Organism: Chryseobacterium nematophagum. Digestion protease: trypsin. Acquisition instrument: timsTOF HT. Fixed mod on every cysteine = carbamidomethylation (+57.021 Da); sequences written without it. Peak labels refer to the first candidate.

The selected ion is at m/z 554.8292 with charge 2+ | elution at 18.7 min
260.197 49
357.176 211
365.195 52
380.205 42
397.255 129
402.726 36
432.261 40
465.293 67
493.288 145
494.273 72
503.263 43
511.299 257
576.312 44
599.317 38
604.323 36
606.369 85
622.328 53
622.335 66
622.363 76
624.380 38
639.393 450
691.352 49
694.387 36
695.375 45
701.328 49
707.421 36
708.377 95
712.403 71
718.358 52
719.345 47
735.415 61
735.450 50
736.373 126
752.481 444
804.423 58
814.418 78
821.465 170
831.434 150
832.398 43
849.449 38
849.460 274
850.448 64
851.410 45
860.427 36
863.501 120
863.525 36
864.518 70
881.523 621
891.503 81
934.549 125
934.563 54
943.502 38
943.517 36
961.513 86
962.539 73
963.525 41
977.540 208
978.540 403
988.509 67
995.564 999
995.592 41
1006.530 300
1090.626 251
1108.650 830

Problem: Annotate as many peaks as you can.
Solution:
| m/z | ion |
|---|---|
| 260.197 | y2 |
| 357.176 | b3 |
| 365.195 | NHL internal |
| 380.205 | KNH internal |
| 397.255 | y3 |
| 432.261 | y7-H2O++ |
| 493.288 | y4-H2O |
| 494.273 | y4-NH3 |
| 511.299 | y4 |
| 622.363 | y5-NH3 |
| 639.393 | y5 |
| 694.387 | b6-H2O |
| 695.375 | b6-NH3 |
| 712.403 | b6 |
| 735.450 | y6-NH3 |
| 752.481 | y6 |
| 821.465 | a7 |
| 849.460 | b7 |
| 863.501 | y7-H2O |
| 881.523 | y7 |
| 934.549 | a8 |
| 962.539 | b8 |
| 977.540 | y8-H2O |
| 978.540 | y8-NH3 |
| 995.564 | y8 |
| 1108.650 | precursor |

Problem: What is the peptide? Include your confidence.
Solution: INELKNHLK
Assignment confidence: 99%
Competing matches: -

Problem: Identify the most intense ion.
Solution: m/z: 995.564 | Ion: y8 | Description: the last 8 residues (NELKNHLK), charge 1+

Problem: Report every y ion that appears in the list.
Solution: y2, y3, y4, y5, y6, y7 and y8.